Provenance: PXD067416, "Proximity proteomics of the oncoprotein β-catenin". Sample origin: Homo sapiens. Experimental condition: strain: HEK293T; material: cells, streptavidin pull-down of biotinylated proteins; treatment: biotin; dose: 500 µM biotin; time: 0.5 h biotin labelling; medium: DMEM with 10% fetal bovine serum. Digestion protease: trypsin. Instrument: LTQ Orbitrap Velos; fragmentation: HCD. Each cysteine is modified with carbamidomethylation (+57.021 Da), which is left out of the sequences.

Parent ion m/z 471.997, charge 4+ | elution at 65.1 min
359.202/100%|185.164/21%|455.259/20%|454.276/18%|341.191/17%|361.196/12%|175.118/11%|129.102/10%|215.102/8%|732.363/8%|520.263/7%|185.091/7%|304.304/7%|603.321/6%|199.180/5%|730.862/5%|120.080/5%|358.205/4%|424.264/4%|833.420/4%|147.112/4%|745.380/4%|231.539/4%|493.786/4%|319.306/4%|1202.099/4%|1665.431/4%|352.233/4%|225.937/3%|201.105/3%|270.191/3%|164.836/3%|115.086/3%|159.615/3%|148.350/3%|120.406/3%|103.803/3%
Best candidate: LVDPMDRKPTEIEWR
Confidence: probable, 90%
PTMs: none
Elemental formula: C83H133N23O25S
Calculated monoisotopic mass: 1883.9564 Da
Matched intensity: 18%
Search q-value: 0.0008
Precursor neutral mass: 1883.959 Da
Marked peaks: 175.118 is y1, 361.196 is y2, 603.321 is y4, 732.363 is y5, 730.862 is y11(2+), 185.164 is a2